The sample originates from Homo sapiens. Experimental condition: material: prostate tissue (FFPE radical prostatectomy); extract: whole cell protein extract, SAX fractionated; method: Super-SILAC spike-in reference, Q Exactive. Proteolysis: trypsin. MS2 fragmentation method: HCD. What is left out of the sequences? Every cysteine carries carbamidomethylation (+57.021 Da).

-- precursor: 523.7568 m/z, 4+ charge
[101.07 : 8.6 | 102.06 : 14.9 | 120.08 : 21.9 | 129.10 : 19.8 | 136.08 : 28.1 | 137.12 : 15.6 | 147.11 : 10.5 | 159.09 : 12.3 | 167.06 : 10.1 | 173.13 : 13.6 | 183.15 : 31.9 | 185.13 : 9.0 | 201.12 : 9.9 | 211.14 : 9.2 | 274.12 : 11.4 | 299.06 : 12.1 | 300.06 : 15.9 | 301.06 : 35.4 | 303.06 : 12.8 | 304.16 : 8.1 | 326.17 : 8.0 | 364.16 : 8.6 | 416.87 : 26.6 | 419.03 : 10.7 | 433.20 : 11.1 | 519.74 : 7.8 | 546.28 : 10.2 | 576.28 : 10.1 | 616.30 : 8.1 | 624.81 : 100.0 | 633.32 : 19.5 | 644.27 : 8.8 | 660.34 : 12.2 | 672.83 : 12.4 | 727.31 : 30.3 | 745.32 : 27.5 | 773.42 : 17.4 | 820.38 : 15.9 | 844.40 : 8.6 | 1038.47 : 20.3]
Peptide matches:
1. WRN[+0.9840]GETVPIDEQFDKEK, probability 0.90
Mods: deamidation on N3; Molecular formula: C92H138N24O32; Calculated mass: 2090.9909 Da; Intensity explained: 61%; Bonds covered: 6 of 16; Source protein: Kinesin-1 heavy chain (KIF5B, P33176); Residues: 368-384; Neutral mass: 2090.998 Da; Residues whose order the peaks leave open: W1-E5, D10-E16
Fragment annotation: y10²⁺ at 624.81, internal PI-CO at 183.15, b6-H2O at 727.31, b6 at 745.32, y10³⁺ at 416.87, imm. F at 120.08, y8 at 1038.47, y1-H2O at 129.10, imm. E at 102.06, internal TV-CO at 173.13, imm. W at 159.09, y1 at 147.11, y9²⁺ at 576.28, internal TV at 201.12, internal PI at 211.14, b5 at 644.27, b7 at 844.40, b6-H2O²⁺ at 364.16, imm. Q at 101.07, y10-NH3²⁺ at 616.30, internal PID at 326.17, y8²⁺ at 519.74